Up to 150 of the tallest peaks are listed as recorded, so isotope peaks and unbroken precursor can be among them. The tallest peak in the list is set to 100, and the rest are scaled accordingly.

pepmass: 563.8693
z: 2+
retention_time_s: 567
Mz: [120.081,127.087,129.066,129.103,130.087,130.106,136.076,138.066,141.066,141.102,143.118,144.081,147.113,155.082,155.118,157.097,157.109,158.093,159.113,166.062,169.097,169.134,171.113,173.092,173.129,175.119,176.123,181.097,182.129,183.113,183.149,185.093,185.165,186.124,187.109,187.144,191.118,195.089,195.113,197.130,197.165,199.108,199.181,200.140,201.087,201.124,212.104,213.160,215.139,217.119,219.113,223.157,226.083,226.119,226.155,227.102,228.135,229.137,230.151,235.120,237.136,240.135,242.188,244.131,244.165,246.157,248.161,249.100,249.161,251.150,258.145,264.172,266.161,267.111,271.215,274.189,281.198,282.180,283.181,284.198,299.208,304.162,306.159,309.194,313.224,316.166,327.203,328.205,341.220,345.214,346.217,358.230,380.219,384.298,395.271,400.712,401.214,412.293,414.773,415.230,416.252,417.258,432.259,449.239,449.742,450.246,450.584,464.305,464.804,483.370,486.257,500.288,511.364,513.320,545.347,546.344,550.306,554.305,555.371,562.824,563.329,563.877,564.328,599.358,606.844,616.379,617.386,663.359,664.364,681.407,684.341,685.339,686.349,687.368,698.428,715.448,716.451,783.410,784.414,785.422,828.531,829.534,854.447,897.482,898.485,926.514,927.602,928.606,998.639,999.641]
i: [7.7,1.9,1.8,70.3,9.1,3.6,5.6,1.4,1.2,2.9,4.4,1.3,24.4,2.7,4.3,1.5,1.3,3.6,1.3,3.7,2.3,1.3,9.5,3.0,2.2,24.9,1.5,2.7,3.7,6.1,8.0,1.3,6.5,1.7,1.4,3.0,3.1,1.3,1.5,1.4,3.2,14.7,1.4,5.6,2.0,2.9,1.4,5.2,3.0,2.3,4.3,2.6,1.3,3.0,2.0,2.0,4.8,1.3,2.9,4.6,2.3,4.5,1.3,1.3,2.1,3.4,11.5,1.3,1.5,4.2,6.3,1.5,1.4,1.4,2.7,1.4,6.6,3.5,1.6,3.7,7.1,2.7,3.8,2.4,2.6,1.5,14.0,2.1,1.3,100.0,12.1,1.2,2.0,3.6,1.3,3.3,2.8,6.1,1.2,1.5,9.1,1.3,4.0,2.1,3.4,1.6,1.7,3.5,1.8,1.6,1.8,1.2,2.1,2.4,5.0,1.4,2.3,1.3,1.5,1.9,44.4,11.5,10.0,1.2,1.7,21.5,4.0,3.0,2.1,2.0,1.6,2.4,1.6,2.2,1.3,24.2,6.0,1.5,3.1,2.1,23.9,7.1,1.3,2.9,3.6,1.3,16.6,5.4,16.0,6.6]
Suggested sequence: KAVLVALKER (firm, 99%)
Formula: C51H95N15O13; Calculated mass: 1125.7234 Da; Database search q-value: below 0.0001; Protein match: Valine--tRNA ligase (VARS1, P26640); Protein positions: 638-647; Protein's organism: Homo sapiens; Stretches of unproven order: none
What each peak is: 175.119 y1, 304.162 y2, 432.259 y3, 545.347 y4, 616.379 y5, 715.448 y6, 358.230 y6²⁺, 828.531 y7, 414.773 y7²⁺, 927.602 y8, 464.305 y8²⁺, 998.639 y9, 200.140 b2, 299.208 b3, 412.293 b4, 511.364 b5, 157.109 y1-H2O, 158.093 y1-NH3, 415.230 y3-NH3, 599.358 y5-NH3, 698.428 y6-NH3, 182.129 b2-H2O, 183.113 b2-NH3, 281.198 b3-H2O, 282.180 b3-NH3, 395.271 b4-NH3, 271.215 a3, 384.298 a4, 483.370 a5, 284.198 internal AVL, 313.224 internal ALK, 176.123 y1 13C, 283.181 b3-NH3 13C, 464.804 y8²⁺ 13C, 617.386 y5 13C, 716.451 y6 13C, 829.534 y7 13C, 928.606 y8 13C, 999.641 y9 13C

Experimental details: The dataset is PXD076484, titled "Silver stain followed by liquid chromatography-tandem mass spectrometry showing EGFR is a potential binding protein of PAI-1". Species sampled: Homo sapiens. Cleavage enzyme: trypsin. The instrument in this experiment was Q Exactive Plus; ions were fragmented by HCD.